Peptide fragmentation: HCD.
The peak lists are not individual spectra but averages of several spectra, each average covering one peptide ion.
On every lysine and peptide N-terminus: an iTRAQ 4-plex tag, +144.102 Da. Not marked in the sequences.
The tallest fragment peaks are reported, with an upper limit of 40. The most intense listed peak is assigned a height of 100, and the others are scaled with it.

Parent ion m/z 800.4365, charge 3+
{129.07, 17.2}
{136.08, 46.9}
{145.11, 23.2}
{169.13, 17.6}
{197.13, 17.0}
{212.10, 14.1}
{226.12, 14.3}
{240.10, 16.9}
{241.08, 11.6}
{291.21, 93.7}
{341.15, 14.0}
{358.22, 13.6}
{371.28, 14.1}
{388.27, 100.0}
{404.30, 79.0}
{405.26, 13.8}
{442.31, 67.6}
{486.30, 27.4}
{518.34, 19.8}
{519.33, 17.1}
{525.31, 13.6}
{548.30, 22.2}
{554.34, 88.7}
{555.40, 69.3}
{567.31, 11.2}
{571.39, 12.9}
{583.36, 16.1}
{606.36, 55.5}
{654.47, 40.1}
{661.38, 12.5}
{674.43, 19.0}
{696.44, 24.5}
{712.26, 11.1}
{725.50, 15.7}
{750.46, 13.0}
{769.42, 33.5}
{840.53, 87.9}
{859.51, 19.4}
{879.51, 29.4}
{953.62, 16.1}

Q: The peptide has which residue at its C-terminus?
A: Residue: lysine (K).

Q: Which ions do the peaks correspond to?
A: 291.21 y(1); 404.30 y(2); 519.33 y(3); 606.36 y(4); 769.42 y(5); 371.28 b(2); 442.31 b(3); 555.40 b(4); 654.47 b(5); 725.50 b(6); 840.53 b(7); 953.62 b(8); 136.08 imm. Y; 145.11 tag ion

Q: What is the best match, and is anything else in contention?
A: LLAIVADLYEQEQYSDLK (prob. 0.99)

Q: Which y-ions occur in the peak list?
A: y1, y2, y3, y4 and y5.

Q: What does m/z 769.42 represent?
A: Peak at m/z 769.42, assigned y(5): the last 5 residues (YSDLK), charge 1+.

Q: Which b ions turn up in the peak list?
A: b2, b3, b4, b5, b6, b7 and b8.